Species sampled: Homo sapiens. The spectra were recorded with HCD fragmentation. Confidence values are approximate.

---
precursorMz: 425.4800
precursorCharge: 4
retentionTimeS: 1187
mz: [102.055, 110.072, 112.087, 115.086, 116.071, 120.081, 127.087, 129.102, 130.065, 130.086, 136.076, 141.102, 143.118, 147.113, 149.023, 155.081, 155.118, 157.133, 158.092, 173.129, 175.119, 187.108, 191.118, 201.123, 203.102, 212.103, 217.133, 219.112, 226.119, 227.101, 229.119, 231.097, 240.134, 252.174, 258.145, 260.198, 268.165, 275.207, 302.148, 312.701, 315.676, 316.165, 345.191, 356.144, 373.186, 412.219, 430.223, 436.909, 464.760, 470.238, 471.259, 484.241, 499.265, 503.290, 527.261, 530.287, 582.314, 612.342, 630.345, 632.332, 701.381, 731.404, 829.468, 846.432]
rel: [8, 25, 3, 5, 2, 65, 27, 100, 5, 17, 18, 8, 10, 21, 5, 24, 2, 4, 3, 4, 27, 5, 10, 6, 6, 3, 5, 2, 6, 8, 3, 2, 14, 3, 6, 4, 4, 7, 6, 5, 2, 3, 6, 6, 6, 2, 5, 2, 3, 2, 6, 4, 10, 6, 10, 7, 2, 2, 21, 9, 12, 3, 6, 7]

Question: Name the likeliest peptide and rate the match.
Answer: GPFAPGITEKAPEEKK, probability 0.90

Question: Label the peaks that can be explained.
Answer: 102.055 -> immonium E | 120.081 -> immonium F | 127.087 -> a2 | 129.102 -> y1-H2O | 130.086 -> y1-NH3 | 147.113 -> y1 | 155.081 -> b2 | 226.119 -> internal APG | 258.145 -> y4-H2O++ | 268.165 -> internal PGI | 275.207 -> y2 | 302.148 -> b3 | 315.676 -> y5++ | 316.165 -> internal PFA | 345.191 -> a4 | 356.144 -> internal PEE | 373.186 -> b4 | 470.238 -> b5 | 484.241 -> internal PEEK | 499.265 -> a6 | 527.261 -> b6 | 530.287 -> y9++ | 630.345 -> y5 | 701.381 -> y6